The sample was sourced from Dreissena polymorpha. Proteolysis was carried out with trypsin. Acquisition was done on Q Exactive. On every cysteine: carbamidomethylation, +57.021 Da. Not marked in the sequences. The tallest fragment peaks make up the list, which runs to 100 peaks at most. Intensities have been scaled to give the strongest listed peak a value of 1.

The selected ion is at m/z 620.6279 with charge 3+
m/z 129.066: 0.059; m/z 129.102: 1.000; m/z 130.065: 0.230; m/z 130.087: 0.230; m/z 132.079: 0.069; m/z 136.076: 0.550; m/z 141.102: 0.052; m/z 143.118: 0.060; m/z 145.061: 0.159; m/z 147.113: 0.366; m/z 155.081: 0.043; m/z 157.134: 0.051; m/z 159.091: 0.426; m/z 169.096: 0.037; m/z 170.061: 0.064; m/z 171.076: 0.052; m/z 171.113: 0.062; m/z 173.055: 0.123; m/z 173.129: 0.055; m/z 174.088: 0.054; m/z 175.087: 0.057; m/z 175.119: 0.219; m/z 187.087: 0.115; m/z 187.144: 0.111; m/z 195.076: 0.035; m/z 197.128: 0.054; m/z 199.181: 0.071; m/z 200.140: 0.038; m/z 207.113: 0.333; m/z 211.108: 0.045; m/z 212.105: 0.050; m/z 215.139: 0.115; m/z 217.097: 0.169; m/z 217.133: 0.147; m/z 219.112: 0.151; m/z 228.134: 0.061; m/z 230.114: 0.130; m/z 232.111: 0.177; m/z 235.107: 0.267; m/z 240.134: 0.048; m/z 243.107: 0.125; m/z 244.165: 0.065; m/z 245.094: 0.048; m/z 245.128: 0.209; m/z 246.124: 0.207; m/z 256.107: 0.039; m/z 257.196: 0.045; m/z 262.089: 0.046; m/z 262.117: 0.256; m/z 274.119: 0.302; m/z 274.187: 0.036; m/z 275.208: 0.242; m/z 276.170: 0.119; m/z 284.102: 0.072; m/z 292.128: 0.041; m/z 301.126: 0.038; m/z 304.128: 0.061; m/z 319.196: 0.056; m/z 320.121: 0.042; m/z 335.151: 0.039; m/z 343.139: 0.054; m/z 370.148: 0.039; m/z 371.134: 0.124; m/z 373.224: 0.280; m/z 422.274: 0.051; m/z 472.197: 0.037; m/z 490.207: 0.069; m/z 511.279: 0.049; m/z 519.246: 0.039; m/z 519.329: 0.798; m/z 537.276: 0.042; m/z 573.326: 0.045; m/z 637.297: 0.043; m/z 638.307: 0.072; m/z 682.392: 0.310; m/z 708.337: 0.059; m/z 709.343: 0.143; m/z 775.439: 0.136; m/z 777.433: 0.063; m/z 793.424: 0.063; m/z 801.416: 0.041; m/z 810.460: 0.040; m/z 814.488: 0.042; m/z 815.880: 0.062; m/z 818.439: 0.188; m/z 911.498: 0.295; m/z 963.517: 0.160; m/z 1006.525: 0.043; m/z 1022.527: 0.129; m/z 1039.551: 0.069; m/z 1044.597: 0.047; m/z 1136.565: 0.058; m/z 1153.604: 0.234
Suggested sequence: GDFNSWNQTQYPFKK
Confidence: near certain, 99%
Modified residues: none | Elemental formula: C86H118N22O25 | Calculated monoisotopic mass: 1858.8638 Da | Precursor mass error: -1.1 ppm | Order not shown by the fragments: G1-D2, N4-W6
Peak labels:
ion	m/z
y1-H2O	129.102
y1-NH3	130.087
immonium Y	136.076
a2	145.061
y1	147.113
immonium W	159.091
b2	173.055
y2-H2O	257.196
y2	275.208
a3	292.128
b3	320.121
PFK internal	373.224
y3	422.274
y8-H2O(2+)	511.279
y4	519.329
y5	682.392
y6-NH3	793.424
y6	810.460
y7	911.498
y8-NH3	1022.527
y8	1039.551
y9-NH3	1136.565
y9	1153.604